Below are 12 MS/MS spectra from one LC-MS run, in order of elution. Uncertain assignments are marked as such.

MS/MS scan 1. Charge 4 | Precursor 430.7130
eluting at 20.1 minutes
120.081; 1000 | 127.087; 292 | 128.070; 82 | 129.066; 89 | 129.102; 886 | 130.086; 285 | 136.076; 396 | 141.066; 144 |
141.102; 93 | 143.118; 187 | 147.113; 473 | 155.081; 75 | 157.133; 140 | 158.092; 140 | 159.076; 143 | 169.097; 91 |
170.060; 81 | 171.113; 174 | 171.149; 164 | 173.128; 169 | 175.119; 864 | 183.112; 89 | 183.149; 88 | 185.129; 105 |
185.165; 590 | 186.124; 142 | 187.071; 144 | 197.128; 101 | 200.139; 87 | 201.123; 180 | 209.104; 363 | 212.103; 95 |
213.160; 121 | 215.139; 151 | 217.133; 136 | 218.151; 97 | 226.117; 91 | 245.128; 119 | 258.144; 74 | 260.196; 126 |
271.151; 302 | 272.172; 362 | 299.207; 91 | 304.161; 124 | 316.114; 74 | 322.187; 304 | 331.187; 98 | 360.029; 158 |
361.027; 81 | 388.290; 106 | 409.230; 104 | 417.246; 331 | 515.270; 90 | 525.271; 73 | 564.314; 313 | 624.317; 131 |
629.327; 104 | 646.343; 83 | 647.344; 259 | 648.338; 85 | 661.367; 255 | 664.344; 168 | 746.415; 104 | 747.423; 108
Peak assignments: 175.12 = y(1)+ +R, 272.17 = y(2)+ +P, 409.23 = y(3)+ +H, 624.32 = y(5)+ +SQ, 209.10 = b(2)+ +AH, 322.19 = b(3)+ +L, 158.09 = y(1)-NH3+, 120.08 = Imm-F
Peptide: AHLPSFAAN(deam)GESQHPR, 25% / AHLPSFAANGESQHPR via the M+1 peak, 15%
Either deamidation, or the instrument picked a heavier isotope.

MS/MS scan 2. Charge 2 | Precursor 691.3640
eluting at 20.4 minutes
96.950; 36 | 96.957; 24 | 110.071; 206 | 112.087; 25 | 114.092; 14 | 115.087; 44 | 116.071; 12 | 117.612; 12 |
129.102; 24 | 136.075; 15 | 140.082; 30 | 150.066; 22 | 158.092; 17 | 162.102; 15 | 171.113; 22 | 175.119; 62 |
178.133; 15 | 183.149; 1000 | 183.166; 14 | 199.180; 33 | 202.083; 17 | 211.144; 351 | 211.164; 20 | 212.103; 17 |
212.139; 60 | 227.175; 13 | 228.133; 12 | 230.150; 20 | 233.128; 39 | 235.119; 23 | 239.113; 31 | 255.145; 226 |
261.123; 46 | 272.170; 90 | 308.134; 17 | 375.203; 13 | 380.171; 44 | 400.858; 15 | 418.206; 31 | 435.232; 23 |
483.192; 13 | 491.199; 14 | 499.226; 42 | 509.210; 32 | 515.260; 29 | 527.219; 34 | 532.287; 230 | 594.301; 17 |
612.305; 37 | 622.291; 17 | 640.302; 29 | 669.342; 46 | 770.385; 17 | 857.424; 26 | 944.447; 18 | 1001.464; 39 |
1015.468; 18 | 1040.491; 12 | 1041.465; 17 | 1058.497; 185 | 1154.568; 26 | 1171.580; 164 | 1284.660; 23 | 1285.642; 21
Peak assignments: 175.12 = y(1)+ +R, 272.17 = y(2)+ +P, 435.23 = y(3)+ +Y, 532.29 = y(4)+ +P, 669.34 = y(5)+ +H, 770.39 = y(6)+ +T, 857.42 = y(7)+ +S, 944.45 = y(8)+ +S, 1001.46 = y(9)+ +G, 1058.50 = y(10)+ +G, 1171.58 = y(11)+ +L, 1284.66 = y(12)+ +I, 211.14 = b(2)+ +PI, 158.09 = y(1)-NH3+, 255.15 = y(2)-NH3+, 418.21 = y(3)-NH3+, 515.26 = y(4)-NH3+, 1040.49 = y(10)-H2O+, 1041.47 = y(10)-NH3+, 1154.57 = y(11)-NH3+, 183.15 = a(2)+, 171.11 = internal LG, 199.18 = internal IL-CO, 202.08 = internal GGS, 227.18 = internal IL, 228.13 = internal LGG, 233.13 = internal PY-CO, 235.12 = internal HP, 239.11 = internal TH, 261.12 = internal PY, 499.23 = internal THPY, 110.07 = Imm-H, 112.09 = Imm-R-NH3, 136.08 = Imm-Y
Peptide: PILGGSSTHPYPR, 99%
Mods: none; Precursor mass error: -1.1 ppm; Bond coverage: 12 of 12; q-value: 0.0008; Stretches of unproven order: none

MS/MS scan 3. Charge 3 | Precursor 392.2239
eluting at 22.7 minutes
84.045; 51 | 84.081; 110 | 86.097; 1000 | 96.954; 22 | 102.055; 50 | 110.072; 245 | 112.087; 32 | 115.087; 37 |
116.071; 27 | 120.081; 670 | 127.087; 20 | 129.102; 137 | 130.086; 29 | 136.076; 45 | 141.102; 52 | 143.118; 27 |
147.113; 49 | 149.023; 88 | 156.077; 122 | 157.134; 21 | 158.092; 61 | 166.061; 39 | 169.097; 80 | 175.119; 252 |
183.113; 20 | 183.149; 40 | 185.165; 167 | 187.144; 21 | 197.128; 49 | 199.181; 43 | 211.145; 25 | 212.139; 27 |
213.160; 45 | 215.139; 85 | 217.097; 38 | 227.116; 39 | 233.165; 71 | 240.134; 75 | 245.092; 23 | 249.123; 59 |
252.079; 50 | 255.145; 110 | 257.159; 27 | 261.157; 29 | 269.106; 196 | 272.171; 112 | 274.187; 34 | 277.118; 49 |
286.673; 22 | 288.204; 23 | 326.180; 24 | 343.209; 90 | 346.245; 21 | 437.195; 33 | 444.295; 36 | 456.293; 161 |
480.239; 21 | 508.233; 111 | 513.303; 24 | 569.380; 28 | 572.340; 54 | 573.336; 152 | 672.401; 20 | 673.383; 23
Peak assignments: 175.12 = y(1)+ +R, 272.17 = y(2)+ +P, 343.21 = y(3)+ +A, 456.29 = y(4)+ +L, 569.38 = y(5)+ +L, 269.11 = b(2)+ +MH, 437.20 = b(4)+ +PA, 508.23 = b(5)+ +A, 158.09 = y(1)-NH3+, 255.15 = y(2)-NH3+, 326.18 = y(3)-NH3+, 480.24 = a(5)+, 141.10 = internal PA-CO, 169.10 = internal PA, 183.15 = internal PL-CO, 211.15 = internal PL, 240.13 = internal PAA, 86.10 = Imm-L/I, 110.07 = Imm-H, 112.09 = Imm-R-NH3
Peptide: MHPAAPLLAPR via the M+1 peak, 99%
Mods: none; Bond coverage: 8 of 10; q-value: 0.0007; Stretches of unproven order: M1-H2, P3-A4

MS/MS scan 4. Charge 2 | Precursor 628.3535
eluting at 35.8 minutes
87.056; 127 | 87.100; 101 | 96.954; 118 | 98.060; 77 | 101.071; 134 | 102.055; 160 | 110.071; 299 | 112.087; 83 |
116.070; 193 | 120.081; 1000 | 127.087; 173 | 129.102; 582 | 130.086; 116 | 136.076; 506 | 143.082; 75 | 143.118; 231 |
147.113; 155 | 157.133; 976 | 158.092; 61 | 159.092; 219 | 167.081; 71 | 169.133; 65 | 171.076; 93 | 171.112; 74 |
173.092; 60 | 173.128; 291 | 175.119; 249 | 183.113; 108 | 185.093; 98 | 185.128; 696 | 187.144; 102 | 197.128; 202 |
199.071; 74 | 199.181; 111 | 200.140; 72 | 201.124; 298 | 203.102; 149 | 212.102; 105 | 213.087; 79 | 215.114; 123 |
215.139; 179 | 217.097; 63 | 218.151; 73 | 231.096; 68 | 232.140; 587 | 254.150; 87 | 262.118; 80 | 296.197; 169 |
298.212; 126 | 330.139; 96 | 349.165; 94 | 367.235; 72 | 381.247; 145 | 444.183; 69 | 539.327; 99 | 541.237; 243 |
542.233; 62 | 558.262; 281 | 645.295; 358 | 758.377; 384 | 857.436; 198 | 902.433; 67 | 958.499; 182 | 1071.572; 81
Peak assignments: 175.12 = y(1)+ +R, 558.26 = y(4)+ +PND(cam), 645.30 = y(5)+ +S, 758.38 = y(6)+ +L, 958.50 = y(8)+ +TV, 1071.57 = y(9)+ +L, 185.13 = b(2)+ +AI, 298.21 = b(3)+ +L, 158.09 = y(1)-NH3+, 330.14 = y(2)-NH3+, 444.18 = y(3)-NH3+, 541.24 = y(4)-NH3+, 381.25 = b(4)-H2O+, 157.13 = a(2)+, 87.06 = Imm-N, 112.09 = Imm-R-NH3
Peptide: AILTVLSPND(cam)R, 70%

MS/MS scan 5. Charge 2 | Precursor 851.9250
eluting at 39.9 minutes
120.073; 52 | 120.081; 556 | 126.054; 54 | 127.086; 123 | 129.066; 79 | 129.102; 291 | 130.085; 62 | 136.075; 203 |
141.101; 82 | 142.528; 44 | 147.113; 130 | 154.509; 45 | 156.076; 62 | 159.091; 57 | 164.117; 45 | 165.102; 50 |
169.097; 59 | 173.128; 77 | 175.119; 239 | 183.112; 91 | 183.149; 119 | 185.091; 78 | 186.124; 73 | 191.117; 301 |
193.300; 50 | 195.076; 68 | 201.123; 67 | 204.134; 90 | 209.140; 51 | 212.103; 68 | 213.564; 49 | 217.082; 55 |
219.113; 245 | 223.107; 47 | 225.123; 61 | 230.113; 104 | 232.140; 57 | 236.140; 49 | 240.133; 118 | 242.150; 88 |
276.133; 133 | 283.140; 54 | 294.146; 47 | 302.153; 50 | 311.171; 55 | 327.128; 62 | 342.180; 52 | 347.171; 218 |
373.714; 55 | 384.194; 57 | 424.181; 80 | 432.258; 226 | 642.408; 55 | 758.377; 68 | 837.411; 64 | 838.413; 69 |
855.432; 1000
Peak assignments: 175.12 = y(1)+ +R, 232.14 = y(2)+ +G, 432.26 = y(4)+ +TV, 758.38 = y(7)+ +PND, 855.43 = y(8)+ +P, 219.11 = b(2)+ +AF, 347.17 = b(3)+ +Q, 838.41 = y(8)-NH3+, 191.12 = a(2)+, 173.13 = internal LS-CO, 183.11 = internal LS-H2O, 201.12 = internal LS, 212.10 = internal PN, 217.08 = internal DT, 242.15 = internal QL, 276.13 = internal FQ, 327.13 = internal PND, 424.18 = internal DPPN, 120.08 = Imm-F
Peptide: AFQLSVSDPPNDTVGR, 85%
Mods: none; Precursor mass error: +1.9 ppm; Bond coverage: 7 of 15; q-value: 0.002; Stretches of unproven order: A1-F2, L4-D8, P10-D12, T13-V14

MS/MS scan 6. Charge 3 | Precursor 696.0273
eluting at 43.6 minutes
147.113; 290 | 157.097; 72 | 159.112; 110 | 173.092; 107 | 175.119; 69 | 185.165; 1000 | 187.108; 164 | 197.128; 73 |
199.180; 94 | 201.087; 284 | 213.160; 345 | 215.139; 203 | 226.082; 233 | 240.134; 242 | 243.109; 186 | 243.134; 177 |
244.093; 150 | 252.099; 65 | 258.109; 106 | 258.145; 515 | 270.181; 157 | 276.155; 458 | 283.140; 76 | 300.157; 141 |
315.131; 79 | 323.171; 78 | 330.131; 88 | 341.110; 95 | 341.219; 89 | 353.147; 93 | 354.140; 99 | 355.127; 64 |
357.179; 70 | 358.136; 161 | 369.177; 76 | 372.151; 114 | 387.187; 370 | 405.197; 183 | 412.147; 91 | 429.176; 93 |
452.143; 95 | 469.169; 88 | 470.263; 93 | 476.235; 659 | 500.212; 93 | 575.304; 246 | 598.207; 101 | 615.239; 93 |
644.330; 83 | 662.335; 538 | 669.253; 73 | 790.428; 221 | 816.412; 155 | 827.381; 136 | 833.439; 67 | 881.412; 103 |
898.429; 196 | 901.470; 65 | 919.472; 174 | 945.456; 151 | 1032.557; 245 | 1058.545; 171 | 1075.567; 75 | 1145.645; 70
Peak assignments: 147.11 = y(1)+ +K, 276.16 = y(2)+ +E, 405.20 = y(3)+ +E, 476.24 = y(4)+ +A, 575.30 = y(5)+ +V, 662.34 = y(6)+ +S, 833.44 = y(7)+ +K(carb), 1075.57 = y(9)+ +LE, 213.16 = b(2)+ +IV, 270.18 = b(3)+ +G, 341.22 = b(4)+ +A, 470.26 = b(5)+ +E, 898.43 = b(9)+, 258.15 = y(2)-H2O+, 387.19 = y(3)-H2O+, 644.33 = y(6)-H2O+, 816.41 = y(7)-NH3+, 945.46 = y(8)-NH3+, 1058.55 = y(9)-NH3+, 185.17 = a(2)+, 157.10 = internal VG, 159.11 = internal SV-CO, 173.09 = internal AE-CO, 187.11 = internal SV, 201.09 = internal AE, 215.14 = internal LE-CO, 226.08 = internal EN-H2O, 243.11 = internal NQ, 243.13 = internal LE, 244.09 = internal EN, 258.11 = internal GAE, 300.16 = internal DAI, 315.13 = internal AEN, 330.13 = internal AEE, 354.14 = internal ENQ-H2O, 357.18 = internal VGAE, 358.14 = internal NQD, 372.15 = internal ENQ, 429.18 = internal NQDA
Peptide: IVGAENQDAILEK(carb)SVAEEK, 40%

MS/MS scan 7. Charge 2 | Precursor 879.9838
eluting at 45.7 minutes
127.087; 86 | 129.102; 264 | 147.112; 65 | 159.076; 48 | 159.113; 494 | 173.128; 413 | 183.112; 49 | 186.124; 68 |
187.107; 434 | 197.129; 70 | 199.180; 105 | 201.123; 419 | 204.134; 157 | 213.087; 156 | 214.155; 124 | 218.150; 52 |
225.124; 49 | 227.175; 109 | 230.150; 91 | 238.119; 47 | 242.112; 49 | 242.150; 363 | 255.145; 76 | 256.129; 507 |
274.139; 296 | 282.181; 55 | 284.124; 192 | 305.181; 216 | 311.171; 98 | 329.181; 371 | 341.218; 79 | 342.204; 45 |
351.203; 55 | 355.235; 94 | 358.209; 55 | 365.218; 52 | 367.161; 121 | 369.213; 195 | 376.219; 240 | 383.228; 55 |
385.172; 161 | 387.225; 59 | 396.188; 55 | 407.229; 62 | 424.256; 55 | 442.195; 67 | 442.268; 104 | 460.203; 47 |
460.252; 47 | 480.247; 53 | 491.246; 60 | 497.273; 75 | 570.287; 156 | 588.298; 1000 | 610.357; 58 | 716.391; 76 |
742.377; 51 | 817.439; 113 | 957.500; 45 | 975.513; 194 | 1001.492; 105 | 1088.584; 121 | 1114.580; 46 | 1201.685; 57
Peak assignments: none
Peptide: none found

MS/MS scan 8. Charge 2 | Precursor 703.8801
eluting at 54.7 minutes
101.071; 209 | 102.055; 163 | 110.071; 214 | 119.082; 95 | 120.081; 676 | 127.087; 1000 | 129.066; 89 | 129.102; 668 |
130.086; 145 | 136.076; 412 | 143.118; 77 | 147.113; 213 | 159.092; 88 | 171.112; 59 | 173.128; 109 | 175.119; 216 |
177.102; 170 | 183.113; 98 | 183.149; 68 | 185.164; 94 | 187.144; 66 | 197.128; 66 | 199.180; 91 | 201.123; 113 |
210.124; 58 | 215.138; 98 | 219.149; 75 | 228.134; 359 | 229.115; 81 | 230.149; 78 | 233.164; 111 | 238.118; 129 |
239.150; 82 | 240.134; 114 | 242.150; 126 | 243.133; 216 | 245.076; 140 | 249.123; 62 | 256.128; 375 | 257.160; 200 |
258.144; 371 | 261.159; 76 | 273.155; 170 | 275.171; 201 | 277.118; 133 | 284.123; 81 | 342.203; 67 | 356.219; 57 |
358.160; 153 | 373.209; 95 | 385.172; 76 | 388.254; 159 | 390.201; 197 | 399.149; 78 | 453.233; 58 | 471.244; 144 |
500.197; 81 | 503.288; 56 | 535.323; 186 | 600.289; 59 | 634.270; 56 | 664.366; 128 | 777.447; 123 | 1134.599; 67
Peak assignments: 147.11 = y(1)+ +K, 275.17 = y(2)+ +Q, 388.25 = y(3)+ +I, 535.32 = y(4)+ +F, 664.37 = y(5)+ +E, 777.45 = y(6)+ +I, 503.29 = y(8)++ +DI, 1134.60 = y(9)+ +E, 273.16 = b(2)+ +TK(carb), 129.10 = y(1)-H2O+, 130.09 = y(1)-NH3+, 257.16 = y(2)-H2O+, 258.14 = y(2)-NH3+, 256.13 = b(2)-NH3+, 385.17 = b(3)-NH3+, 500.20 = b(4)-NH3+, 342.20 = internal DII, 356.22 = internal IIE, 358.16 = internal EDI, 390.20 = internal IEF, 471.24 = internal EDII, 101.07 = Imm-Q, 102.06 = Imm-E, 120.08 = Imm-F
Peptide: TK(carb)EDIIEFIQK, 70% / (carb)-TKEDIIEFIQK, 15%
Positional isomers that this scan does not fully resolve.

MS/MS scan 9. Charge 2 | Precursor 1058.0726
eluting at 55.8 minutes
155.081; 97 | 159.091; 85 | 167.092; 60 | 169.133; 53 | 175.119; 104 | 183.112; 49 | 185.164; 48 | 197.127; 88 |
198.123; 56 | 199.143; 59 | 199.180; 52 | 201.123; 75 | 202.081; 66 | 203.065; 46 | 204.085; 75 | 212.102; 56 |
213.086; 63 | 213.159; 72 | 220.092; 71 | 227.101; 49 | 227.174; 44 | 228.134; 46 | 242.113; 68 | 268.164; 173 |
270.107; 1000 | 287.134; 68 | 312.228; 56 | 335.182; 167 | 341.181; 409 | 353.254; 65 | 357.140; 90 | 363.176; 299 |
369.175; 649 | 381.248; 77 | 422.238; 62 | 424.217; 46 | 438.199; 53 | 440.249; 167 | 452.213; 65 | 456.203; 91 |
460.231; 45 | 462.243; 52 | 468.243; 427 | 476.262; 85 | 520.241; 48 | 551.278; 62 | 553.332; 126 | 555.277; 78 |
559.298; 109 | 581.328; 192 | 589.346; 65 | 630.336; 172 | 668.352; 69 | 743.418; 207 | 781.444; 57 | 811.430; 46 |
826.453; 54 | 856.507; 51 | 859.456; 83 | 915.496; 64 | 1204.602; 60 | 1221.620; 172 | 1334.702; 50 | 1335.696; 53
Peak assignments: 220.09 = y(2)+ +SN, 859.46 = y(9)+, 1221.62 = y(13)+, 1334.70 = y(14)+ +I, 201.12 = b(2)+ +LS, 781.44 = b(8)+, 202.08 = y(2)-H2O+, 203.07 = y(2)-NH3+, 1204.60 = y(13)-NH3+, 183.11 = b(2)-H2O+, 452.21 = b(5)-H2O+, 551.28 = b(6)-H2O+, 1335.70 = y(14)+ 13C
Peptide: LSPGDVVIIPAGHPVAITASSN, 90%
Mods: none; Precursor mass error: -3.1 ppm; Bond coverage: 5 of 21; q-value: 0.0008; Stretches of unproven order: L1-S2, P3-I8, P10-H13, P14-S20, S21-N22

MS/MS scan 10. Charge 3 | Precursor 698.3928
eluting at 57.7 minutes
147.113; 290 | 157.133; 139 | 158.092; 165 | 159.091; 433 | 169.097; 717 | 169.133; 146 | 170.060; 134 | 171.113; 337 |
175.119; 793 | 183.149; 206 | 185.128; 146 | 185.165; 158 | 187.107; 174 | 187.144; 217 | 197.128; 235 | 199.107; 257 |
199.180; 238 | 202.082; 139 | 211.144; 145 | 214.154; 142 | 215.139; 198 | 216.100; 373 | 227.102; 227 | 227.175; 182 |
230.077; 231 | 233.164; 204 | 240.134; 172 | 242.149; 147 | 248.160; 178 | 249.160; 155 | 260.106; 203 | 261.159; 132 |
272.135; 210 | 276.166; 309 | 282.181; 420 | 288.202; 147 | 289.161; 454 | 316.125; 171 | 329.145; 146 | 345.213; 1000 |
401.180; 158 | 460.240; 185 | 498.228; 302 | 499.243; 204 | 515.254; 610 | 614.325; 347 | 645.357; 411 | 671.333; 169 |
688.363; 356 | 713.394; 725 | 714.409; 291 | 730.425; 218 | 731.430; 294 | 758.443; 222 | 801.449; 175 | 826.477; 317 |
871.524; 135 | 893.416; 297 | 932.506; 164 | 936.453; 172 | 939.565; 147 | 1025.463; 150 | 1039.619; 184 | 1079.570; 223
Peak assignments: none
Peptide: no confident match

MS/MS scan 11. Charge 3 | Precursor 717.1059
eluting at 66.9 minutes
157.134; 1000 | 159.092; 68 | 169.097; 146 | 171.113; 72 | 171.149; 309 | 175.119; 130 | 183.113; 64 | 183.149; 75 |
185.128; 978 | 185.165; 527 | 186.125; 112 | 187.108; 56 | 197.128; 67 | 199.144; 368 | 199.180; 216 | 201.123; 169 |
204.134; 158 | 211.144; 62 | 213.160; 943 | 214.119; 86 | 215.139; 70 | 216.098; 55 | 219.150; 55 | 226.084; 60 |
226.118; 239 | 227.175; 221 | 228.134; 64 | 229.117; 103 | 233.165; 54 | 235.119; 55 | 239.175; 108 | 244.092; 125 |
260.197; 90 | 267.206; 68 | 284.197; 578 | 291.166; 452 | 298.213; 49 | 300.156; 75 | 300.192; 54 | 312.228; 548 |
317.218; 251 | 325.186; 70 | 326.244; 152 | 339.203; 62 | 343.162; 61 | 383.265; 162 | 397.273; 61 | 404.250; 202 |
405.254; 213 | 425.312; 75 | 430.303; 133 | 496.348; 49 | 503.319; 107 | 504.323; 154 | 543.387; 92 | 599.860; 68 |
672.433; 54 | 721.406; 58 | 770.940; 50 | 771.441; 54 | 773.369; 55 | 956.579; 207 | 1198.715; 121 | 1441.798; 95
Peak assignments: 260.20 = y(2)+ +LK, 317.22 = y(3)+ +G, 430.30 = y(4)+ +L, 543.39 = y(5)+ +L, 672.43 = y(6)+ +E, 956.58 = y(9)+ +GNL, 1198.72 = y(11)+ +GK(cam), 599.86 = y(11)++, 1441.80 = y(13)+ +NE, 721.41 = y(13)++, 770.94 = y(14)++ +V, 185.13 = b(2)+ +AI, 284.20 = b(3)+ +V, 383.27 = b(4)+ +V, 496.35 = b(5)+ +L, 300.19 = y(3)-NH3+, 157.13 = a(2)+, 312.23 = internal IVV, 326.24 = internal VLL, 343.16 = internal VNE, 425.31 = internal IVVL, 771.44 = y(14)++ 13C
Peptide: AIVVLLVNEGK(cam)GNLELLGLK, 70%

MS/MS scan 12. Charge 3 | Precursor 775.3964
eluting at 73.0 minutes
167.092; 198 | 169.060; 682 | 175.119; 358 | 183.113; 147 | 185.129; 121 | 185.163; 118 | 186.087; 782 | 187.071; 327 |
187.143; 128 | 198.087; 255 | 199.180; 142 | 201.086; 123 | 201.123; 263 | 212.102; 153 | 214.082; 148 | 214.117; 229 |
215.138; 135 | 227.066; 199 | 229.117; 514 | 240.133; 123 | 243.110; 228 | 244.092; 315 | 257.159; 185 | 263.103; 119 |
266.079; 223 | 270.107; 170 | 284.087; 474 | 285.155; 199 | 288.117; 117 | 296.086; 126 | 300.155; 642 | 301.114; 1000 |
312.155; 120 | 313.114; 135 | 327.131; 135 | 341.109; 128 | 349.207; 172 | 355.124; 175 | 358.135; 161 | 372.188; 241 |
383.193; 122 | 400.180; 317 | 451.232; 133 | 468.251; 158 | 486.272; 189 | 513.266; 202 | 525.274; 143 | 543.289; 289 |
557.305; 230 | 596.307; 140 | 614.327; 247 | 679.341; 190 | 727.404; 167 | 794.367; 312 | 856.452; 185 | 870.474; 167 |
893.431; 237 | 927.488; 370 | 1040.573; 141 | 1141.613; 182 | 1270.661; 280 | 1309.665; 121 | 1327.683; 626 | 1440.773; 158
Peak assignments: 349.21 = y(3)+ +TTK, 543.29 = y(4)+ +H(cam), 614.33 = y(5)+ +A, 727.40 = y(6)+ +I, 856.45 = y(7)+ +E, 927.49 = y(8)+ +A, 1040.57 = y(9)+ +I, 1141.61 = y(10)+ +T, 1270.66 = y(11)+ +E, 1327.68 = y(12)+ +G, 1440.77 = y(13)+ +I, 186.09 = b(2)+ +GQ, 301.11 = b(3)+ +D, 525.27 = y(4)-H2O+, 1309.67 = y(12)-H2O+, 169.06 = b(2)-NH3+, 284.09 = b(3)-NH3+, 355.12 = b(4)-NH3+, 185.13 = internal AI, 187.07 = internal DA, 187.14 = internal TI-CO, 201.09 = internal AE, 201.12 = internal LD-CO, 214.12 = internal GGV, 215.14 = internal TI, 229.12 = internal LD, 244.09 = internal QD, 270.11 = internal GET-H2O, 285.16 = internal AGGV, 288.12 = internal GET, 300.16 = internal LDA
Peptide: GQDAGGVLDAIGETIAEIAH(cam)TTK, 70%

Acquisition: The peptides result from digestion with trypsin. Fragmentation technique: HCD.